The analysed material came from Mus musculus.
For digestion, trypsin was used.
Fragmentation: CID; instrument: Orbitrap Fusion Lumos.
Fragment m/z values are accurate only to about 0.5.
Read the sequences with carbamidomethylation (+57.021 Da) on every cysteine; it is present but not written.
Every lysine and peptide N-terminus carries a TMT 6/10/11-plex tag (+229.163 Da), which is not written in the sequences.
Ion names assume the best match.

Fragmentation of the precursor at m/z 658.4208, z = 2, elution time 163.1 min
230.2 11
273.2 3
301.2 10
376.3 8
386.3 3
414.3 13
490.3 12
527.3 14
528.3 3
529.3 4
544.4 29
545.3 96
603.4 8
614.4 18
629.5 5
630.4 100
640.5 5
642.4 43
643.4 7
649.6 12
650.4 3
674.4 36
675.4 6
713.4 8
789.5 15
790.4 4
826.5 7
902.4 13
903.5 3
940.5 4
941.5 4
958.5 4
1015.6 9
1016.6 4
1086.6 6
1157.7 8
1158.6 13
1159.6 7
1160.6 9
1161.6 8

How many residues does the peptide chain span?
A total of 8 residues.

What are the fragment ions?
y1 +K = 376.3, y2 +N = 490.3, y3 +L = 603.4, y4 +A = 674.4, y5 +D = 789.5, y6 +L = 902.4, y7 +L = 1015.6, b1 +A = 301.2, b2 +L = 414.3, b3 +L = 527.3, b4 +D = 642.4, b5 +A = 713.4, b6 +L = 826.5, b7 +N = 940.5, a1 = 273.2, a2 = 386.3, a4 = 614.4, prec-H2O^2 = 649.6, b3 13C = 528.3, b4 13C = 643.4, y4 13C = 675.4, y5 13C = 790.4, y6 13C = 903.5, y7 13C = 1016.6

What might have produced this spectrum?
{"ALLDALNK": "99%"}

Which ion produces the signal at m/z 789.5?
You are looking at y5 at m/z 789.5, which corresponds to the last 5 residues (DALNK), charge 1+.

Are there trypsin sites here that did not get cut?
It has none.

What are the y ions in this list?
y1, y2, y3, y4, y5, y6 and y7.

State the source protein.
Regulator of G-protein signaling 9-binding protein (Rgs9bp, Q148R9), residues 8 to 15.